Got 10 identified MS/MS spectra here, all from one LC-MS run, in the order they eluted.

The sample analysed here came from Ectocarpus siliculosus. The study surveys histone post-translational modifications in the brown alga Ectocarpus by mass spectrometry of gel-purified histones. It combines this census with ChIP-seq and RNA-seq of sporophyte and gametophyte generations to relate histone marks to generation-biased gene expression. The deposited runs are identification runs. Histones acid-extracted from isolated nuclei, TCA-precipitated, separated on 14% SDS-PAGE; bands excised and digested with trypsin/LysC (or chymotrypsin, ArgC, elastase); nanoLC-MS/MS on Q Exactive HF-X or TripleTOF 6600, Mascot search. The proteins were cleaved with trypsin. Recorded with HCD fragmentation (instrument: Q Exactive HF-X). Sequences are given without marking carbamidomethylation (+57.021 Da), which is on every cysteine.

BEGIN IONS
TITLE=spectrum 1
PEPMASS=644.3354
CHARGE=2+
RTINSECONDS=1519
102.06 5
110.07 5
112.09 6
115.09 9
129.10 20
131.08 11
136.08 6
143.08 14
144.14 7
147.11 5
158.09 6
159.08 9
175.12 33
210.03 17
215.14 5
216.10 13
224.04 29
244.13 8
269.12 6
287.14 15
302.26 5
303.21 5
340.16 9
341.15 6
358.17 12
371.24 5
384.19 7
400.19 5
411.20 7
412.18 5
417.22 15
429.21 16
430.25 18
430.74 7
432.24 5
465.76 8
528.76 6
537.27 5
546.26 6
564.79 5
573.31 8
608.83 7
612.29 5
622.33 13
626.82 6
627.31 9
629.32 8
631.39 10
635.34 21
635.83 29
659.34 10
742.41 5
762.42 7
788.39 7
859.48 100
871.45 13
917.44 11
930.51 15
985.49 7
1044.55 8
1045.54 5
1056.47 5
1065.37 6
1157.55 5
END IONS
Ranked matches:
1. ITREELENQR: very high
Calculated monoisotopic mass: 1286.6579 Da; Intensity explained: 31%
Fragment annotation:
mz,ion
102.06,imm(E)
112.09,imm(R-NH3)
158.09,y1-NH3
175.12,y1
215.14,b2
371.24,b3
400.19,y3-NH3
417.22,y3
528.76,y8-NH3++
537.27,y8++
546.26,y4
612.29,b5-NH3
629.32,b5
635.34,precursor-H2O++
635.83,precursor-NH3++
659.34,y5
742.41,b6
788.39,y6
871.45,b7
917.44,y7
985.49,b8
1157.55,y9-NH3

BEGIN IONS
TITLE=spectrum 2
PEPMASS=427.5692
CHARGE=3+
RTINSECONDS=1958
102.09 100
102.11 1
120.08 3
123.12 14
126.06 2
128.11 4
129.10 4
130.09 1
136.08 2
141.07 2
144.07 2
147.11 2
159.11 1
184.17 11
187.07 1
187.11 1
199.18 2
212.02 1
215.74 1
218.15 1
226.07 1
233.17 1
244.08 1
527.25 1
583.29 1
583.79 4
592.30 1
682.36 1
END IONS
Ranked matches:
1. ADSVLLVGHGNAK: high
Calculated monoisotopic mass: 1279.6884 Da; Intensity explained: 7%
Fragment annotation:
mz,ion
129.10,y1-H2O
130.09,y1-NH3
147.11,y1
187.07,b2
218.15,y2
583.29,y6
682.36,y7

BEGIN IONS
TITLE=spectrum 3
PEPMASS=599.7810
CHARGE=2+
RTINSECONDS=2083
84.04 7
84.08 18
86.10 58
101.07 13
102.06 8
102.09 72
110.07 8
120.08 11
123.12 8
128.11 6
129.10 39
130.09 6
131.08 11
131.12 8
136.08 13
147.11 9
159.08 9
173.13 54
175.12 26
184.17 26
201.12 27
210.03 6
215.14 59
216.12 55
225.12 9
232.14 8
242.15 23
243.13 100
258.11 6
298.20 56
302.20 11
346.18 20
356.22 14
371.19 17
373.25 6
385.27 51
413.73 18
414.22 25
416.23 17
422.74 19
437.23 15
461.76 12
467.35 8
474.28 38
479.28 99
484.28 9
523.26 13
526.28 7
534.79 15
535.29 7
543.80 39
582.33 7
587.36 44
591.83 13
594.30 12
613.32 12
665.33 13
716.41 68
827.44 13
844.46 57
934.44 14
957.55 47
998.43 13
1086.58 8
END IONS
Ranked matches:
1. TVADM(ox)AASGGFR: high
Calculated monoisotopic mass: 1197.5448 Da; Intensity explained: 12%
Fragment annotation:
mz,ion
120.08,imm(F)
173.13,a2
175.12,y1
201.12,b2
523.26,y5
594.30,y6
665.33,y7
934.44,y10-CH4SO
998.43,y10
Probable second peptide in the scan: LELQEIKNGR (2+), giving y2 232.14, b2 243.13, y3 346.18, b3 356.22, y4 474.28, b4 484.28, y5 587.36, b5 613.32, y6 716.41, y7 844.46, y8 957.55, y9 1086.58

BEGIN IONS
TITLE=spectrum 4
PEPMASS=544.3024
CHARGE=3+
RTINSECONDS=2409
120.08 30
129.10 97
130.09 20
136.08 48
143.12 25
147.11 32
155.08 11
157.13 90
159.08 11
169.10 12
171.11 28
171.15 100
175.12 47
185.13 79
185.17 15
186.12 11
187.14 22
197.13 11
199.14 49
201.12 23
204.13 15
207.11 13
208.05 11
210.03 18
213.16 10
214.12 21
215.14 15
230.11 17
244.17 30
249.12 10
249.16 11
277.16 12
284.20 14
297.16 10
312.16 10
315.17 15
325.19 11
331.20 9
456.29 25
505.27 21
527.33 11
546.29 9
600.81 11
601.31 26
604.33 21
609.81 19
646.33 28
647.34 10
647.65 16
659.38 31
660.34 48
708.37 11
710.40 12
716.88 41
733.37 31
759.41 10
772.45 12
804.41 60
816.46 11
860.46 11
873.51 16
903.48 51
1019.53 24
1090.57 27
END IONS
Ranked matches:
1. VVLTQAGTERPFQGK: very high
Calculated monoisotopic mass: 1629.8839 Da; Intensity explained: 37%
Fragment annotation:
mz,ion
120.08,imm(F)
129.10,y1-H2O
130.09,y1-NH3
147.11,y1
171.15,a2
186.12,y2-H2O
199.14,b2
204.13,y2
230.11,internal AGT
315.17,y3-NH3
600.81,y11-H2O++
601.31,y11-NH3++
609.81,y11++
660.34,y12++
708.37,y13-NH3++
716.88,y13++
1019.53,y9
1090.57,y10

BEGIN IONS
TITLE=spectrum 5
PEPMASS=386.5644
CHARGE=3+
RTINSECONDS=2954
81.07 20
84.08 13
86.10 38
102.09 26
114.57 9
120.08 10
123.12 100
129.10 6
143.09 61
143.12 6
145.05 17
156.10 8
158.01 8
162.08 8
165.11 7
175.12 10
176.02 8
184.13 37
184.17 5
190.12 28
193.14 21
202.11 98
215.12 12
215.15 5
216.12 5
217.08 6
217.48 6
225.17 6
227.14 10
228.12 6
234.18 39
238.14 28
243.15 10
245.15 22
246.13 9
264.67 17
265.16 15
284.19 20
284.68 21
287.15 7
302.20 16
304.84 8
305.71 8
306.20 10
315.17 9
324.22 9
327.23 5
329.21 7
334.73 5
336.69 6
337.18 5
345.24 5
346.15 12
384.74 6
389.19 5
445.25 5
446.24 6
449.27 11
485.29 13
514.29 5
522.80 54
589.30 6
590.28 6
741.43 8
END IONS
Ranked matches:
1. LFRPELNIR: high
Calculated monoisotopic mass: 1156.6717 Da; Intensity explained: 14%
Fragment annotation:
mz,ion
86.10,imm(L/I)
120.08,imm(F)
175.12,y1
243.15,b2-H2O
449.27,y7++
514.29,y8-NH3++
522.80,y8++
741.43,y6

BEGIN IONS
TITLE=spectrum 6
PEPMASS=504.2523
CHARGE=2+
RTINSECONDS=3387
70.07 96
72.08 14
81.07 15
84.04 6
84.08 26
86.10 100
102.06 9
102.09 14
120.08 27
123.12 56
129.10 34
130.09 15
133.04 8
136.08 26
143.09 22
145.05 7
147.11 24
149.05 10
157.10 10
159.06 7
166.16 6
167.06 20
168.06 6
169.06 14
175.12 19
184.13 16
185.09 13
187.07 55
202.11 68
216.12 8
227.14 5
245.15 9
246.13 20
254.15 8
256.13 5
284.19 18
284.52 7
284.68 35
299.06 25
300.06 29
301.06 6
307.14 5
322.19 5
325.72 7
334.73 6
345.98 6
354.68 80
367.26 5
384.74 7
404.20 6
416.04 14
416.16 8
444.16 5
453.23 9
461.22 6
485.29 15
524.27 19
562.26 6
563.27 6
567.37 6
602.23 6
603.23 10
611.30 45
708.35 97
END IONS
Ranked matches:
1. EGLPSAMFR: very high
Calculated monoisotopic mass: 1006.4906 Da; Intensity explained: 47%
Fragment annotation:
mz,ion
70.07,imm(P)
84.04,imm(E-H2O)
86.10,imm(L/I)
102.06,a1
120.08,imm(F)
157.10,internal PS-CO
169.06,b2-H2O
175.12,y1
185.09,internal PS
187.07,b2
256.13,internal PSA
322.19,y2
354.68,y6++
453.23,y3
524.27,y4
611.30,y5
708.35,y6

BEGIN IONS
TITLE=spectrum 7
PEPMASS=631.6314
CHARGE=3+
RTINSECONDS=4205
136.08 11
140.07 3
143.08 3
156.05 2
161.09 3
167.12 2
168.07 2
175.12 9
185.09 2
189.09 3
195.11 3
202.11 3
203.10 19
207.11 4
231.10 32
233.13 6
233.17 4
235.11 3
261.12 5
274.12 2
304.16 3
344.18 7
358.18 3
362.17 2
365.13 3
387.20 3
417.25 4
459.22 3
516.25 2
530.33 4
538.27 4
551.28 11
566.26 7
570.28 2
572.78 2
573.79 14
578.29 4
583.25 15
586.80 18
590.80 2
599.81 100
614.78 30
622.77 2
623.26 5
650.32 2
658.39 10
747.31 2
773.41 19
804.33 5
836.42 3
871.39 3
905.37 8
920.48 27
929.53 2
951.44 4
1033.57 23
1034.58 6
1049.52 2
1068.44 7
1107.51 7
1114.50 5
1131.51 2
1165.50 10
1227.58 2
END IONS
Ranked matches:
1. STGFCLIYDSVEDMKK: high
Calculated monoisotopic mass: 1891.8696 Da; Intensity explained: 7%
Fragment annotation:
mz,ion
136.08,imm(Y)
161.09,a2
189.09,b2
195.11,y3-NH3++
650.32,y5
836.42,y7
951.44,y8
1114.50,y9
1227.58,y10

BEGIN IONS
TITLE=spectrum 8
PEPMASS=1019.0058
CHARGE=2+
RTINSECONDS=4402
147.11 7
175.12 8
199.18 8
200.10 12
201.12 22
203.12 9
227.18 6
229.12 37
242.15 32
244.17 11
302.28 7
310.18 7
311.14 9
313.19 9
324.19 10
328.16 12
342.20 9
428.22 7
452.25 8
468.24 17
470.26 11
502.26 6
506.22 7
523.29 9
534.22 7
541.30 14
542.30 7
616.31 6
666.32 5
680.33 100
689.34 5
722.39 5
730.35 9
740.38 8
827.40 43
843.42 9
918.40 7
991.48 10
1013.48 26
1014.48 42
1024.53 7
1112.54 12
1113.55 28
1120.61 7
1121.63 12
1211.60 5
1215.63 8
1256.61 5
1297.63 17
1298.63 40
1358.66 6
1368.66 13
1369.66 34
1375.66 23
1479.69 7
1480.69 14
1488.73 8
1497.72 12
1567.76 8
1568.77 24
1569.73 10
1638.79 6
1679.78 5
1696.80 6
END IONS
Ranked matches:
1. EVIQAQAGQVWFPDSAYK: very high
Calculated monoisotopic mass: 2036.0003 Da; Intensity explained: 51%
Fragment annotation:
mz,ion
147.11,y1
200.10,internal QA
201.12,a2
229.12,b2
242.15,internal IQ
310.18,y2
313.19,internal IQA
324.19,b3-H2O
328.16,internal QAQ
342.20,b3
452.25,b4-H2O
468.24,y4
470.26,b4
523.29,b5-H2O
534.22,internal PDSAY
541.30,b5
680.33,y6
722.39,b7-H2O
827.40,y7
1013.48,y8
1112.54,y9
1297.63,y11
1368.66,y12
1479.69,y13-NH3
1567.76,y14
1638.79,b15-H2O

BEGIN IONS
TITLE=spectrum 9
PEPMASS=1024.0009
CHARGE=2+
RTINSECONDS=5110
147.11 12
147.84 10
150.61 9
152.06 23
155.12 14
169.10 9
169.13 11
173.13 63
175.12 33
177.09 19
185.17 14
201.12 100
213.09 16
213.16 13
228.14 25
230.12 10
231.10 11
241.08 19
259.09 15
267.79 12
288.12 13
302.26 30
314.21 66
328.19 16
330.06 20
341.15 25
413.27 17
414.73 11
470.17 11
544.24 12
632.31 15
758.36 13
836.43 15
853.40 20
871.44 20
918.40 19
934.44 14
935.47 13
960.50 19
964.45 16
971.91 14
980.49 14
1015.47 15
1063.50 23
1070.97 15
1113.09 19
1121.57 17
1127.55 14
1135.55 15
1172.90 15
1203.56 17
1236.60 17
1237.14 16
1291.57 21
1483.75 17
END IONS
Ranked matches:
1. TVLVDEVDIEKELEEESA: high
Calculated monoisotopic mass: 2045.9892 Da; Intensity explained: 38%
Fragment annotation:
mz,ion
173.13,a2
177.09,y2
201.12,b2
288.12,y3-H2O
314.21,b3
328.19,internal LVD
413.27,b4
871.44,b8
934.44,y8
964.45,y17-H2O++
1015.47,precursor-NH3++
1063.50,y9
1291.57,y11

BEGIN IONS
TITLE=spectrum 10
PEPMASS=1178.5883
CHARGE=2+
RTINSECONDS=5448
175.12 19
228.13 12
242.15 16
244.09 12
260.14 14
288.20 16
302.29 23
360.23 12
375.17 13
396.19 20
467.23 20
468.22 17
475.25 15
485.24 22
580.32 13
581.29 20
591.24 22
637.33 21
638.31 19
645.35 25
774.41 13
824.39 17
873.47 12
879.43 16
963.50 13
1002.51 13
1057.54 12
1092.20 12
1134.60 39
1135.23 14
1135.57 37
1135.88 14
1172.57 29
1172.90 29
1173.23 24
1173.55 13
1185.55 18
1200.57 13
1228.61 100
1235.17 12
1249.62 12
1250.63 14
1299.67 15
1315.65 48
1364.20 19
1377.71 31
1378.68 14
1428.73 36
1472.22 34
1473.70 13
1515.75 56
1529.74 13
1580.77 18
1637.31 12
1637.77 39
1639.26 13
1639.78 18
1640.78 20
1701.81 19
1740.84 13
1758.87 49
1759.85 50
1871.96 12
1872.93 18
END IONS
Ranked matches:
1. ENLGALGWSLSPEEVEGLDAAAK: very high
Calculated monoisotopic mass: 2355.1594 Da; Intensity explained: 46%
Fragment annotation:
mz,ion
228.13,internal NL
242.15,internal LGA
244.09,b2
360.23,y4
396.19,b4-H2O
467.23,b5-H2O
468.22,b5-NH3
475.25,y5
485.24,b5
580.32,b6-H2O
581.29,b6-NH3
637.33,b7-H2O
638.31,b7-NH3
645.35,y7
774.41,y8
824.39,b8-NH3
873.47,y9
1002.51,y10
1228.61,y12
1315.65,y13
1428.73,y14
1515.75,y15
1701.81,y16
1740.84,y17-H2O
1758.87,y17
1871.96,y18